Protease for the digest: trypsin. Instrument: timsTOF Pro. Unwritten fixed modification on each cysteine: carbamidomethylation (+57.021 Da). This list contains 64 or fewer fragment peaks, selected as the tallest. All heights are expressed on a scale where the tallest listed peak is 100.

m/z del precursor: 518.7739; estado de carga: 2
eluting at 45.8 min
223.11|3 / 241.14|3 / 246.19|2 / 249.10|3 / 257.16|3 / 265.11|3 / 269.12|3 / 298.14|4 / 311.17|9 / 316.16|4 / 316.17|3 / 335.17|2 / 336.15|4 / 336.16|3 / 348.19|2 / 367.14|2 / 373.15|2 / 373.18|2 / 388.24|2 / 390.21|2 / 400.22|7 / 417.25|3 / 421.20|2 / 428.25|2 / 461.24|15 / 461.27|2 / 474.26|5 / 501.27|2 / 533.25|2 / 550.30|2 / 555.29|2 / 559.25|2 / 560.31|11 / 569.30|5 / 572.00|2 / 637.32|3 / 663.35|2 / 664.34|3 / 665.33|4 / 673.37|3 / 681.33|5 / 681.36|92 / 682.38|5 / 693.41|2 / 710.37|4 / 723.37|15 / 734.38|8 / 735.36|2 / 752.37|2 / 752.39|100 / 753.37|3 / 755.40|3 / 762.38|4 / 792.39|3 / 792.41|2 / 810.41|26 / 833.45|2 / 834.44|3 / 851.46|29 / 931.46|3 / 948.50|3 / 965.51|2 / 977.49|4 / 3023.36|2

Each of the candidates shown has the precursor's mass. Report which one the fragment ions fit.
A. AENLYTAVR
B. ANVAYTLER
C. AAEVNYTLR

B, that is, ANVAYTLER. b and y ions that find a matching peak: 1 for A, 5 for B and 1 for C.

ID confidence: high, 99%
Peaks accounted for:
y6+: 752.39
y5+: 681.36
y7+: 851.46
y6-H2O+: 734.38
y3-NH3+: 400.22
y5-NH3+: 664.34
y3+: 417.25
a3+: 257.16
y7-NH3+: 834.44
y7-H2O+: 833.45
y5-H2O+: 663.35
y8+: 965.51
y4-NH3+: 501.27